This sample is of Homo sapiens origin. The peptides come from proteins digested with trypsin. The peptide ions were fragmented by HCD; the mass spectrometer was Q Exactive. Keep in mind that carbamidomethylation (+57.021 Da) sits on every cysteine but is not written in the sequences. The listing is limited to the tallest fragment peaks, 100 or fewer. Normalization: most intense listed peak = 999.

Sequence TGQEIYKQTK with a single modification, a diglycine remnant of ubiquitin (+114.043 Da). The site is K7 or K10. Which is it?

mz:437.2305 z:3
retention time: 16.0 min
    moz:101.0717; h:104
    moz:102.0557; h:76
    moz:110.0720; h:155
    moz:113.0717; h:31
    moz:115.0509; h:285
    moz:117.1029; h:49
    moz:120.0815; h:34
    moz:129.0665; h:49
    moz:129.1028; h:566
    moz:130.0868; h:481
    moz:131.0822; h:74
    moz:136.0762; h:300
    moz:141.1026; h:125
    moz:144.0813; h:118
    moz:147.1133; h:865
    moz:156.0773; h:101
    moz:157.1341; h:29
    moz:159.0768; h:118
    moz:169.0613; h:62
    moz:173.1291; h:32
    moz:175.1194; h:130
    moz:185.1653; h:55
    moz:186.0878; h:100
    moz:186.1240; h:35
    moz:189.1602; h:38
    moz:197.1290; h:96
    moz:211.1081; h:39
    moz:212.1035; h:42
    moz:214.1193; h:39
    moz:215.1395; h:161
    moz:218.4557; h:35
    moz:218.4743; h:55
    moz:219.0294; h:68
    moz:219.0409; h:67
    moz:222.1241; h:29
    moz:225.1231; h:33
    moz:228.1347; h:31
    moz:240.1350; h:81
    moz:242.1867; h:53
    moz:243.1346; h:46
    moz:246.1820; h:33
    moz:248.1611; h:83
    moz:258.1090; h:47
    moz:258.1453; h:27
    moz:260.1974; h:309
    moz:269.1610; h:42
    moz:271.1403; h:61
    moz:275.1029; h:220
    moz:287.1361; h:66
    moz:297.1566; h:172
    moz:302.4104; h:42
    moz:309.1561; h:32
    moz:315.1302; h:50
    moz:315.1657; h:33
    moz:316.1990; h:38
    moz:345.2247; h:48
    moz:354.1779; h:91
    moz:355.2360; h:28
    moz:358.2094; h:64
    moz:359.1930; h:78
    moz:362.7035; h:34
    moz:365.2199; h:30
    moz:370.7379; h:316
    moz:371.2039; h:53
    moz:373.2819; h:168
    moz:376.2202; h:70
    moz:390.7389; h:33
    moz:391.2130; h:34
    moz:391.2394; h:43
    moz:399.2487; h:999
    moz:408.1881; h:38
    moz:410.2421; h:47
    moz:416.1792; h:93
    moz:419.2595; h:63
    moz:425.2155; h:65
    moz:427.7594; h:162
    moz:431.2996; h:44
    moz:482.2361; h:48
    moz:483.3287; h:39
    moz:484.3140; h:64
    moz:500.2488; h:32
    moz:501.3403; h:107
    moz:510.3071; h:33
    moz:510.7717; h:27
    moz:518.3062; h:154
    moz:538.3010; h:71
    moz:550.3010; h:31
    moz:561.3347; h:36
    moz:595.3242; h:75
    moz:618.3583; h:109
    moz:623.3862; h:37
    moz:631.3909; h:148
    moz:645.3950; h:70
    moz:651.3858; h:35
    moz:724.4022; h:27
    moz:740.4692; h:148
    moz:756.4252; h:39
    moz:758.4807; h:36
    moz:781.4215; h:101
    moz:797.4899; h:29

The site turns out to be K7: TGQEIYK[GG]QTK. The ion evidence from y1 at 147.1133, y2 at 248.1611 and y3 at 376.2202 matches a modified K7 and not a modification on K10.

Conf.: 99%
Labelled peaks:
| m/z | ion |
|---|---|
| 147.1133 | y1 |
| 129.1028 | y1-H2O |
| 130.0868 | y1-NH3 |
| 136.0762 | immonium Y |
| 159.0768 | b2 |
| 618.3583 | y4 |
| 101.0717 | immonium Q |
| 781.4215 | y5 |
| 416.1792 | b4 |
| 248.1611 | y2 |
| 359.1930 | y3-NH3 |
| 102.0557 | immonium E |
| 131.0822 | a2 |
| 376.2202 | y3 |
| 287.1361 | b3 |
| 358.2094 | y3-H2O |
| 315.1302 | int. GQE |
| 391.2130 | y5²⁺ |